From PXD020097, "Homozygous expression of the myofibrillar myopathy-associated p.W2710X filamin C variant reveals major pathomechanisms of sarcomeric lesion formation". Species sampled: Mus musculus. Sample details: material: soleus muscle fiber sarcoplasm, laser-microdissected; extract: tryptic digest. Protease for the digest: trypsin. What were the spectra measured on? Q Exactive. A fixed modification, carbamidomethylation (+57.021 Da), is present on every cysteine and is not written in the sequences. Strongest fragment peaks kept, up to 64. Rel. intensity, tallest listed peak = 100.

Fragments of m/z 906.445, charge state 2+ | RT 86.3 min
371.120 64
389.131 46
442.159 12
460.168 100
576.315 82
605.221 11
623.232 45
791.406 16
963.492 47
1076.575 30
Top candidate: [Formyl]-TDSGAYILTATNPGGFAK
Confidence: 40%
Could also be: something else, 60%
Observed mass: 1810.875 Da
Fragment assignments: b4-H2O at 371.120, b4 at 389.131, b5-H2O at 442.159, b5 at 460.168, y6 at 576.315, b6-H2O at 605.221, b6 at 623.232, y8 at 791.406, y10 at 963.492, y11 at 1076.575